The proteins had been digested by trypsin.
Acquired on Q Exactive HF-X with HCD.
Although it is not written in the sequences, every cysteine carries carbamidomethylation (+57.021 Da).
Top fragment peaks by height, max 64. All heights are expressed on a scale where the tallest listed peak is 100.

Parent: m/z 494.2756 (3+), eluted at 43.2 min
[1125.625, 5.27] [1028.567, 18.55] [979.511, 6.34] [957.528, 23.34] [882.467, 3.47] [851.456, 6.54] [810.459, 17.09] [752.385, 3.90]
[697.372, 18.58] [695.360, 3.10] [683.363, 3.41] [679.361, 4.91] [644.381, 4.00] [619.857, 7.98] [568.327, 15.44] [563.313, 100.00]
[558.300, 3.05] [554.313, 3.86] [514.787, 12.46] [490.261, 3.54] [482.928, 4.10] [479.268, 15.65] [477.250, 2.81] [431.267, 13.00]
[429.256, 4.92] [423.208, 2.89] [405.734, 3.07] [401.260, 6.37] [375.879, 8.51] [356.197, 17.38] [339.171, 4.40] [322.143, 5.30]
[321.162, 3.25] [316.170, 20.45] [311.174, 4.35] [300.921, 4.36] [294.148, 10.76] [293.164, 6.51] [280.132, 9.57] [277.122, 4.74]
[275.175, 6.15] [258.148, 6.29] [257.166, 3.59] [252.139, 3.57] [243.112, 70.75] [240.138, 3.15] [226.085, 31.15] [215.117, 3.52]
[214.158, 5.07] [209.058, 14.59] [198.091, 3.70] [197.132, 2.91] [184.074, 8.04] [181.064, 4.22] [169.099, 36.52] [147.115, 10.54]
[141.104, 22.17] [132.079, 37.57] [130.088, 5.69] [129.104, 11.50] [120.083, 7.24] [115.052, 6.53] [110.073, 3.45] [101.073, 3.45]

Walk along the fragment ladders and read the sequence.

The precursor m/z of 494.2756 at charge 3+ translates to a neutral mass of 1479.805 Da.

Take water plus a proton (19.018) as the start and read the y series from the C-terminus:
y1 147.115: +128.097 = K
y2 275.175: +128.060 = Q
y? 431.267: +156.092 = a gap that fits R, or G + V (order open)
y? 568.327: +137.060 = H
y? 697.372: +129.045 = E
y? 810.459: +113.087 = L/I
y? 957.528: +147.069 = F
y? 1028.567: +71.039 = A
y? 1125.625: +97.058 = P
MH+ - last y ion: 355.19 = a gap (residues unknown)

b ions, from the N-terminus, starting at a proton (1.007):
b2 243.112: +242.105 = a gap that fits N + Q (order open)
b3 356.197: +113.085 = L/I

Combined: <242.105>LPAFLEH<156.092>QK. These steps give only the mass of each gap. L is written for L/I.

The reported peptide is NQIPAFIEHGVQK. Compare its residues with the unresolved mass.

NQ accounts for the 242.105 gap (calc. 242.102).
GV accounts for the 156.092 gap (calc. 156.090).
Peptide mass: 1479.783 Da (calculated).

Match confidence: 0.99
Annotated peaks: immonium Q at 101.073; immonium H at 110.073; immonium F at 120.083; y1-H2O at 129.104; y1-NH3 at 130.088; internal PA-CO at 141.104; y1 at 147.115; internal PA at 169.099; a2 at 215.117; b2-NH3 at 226.085; b2 at 243.112; y2-H2O at 257.166; y2-NH3 at 258.148; y2 at 275.175; internal PAF at 316.170; b3-NH3 at 339.171; b3 at 356.197; y10+++ at 375.879; y7++ at 405.734; internal EHGV at 423.208; internal IPAF at 429.256; y4 at 431.267; y8++ at 479.268; y9++ at 514.787; y10-H2O++ at 554.313; internal PAFIE at 558.300; y10++ at 563.313; y5 at 568.327; y11++ at 619.857; y6-H2O at 679.361; internal PAFIEH at 695.360; y6 at 697.372; y7 at 810.459; y8 at 957.528; y9 at 1028.567; y10 at 1125.625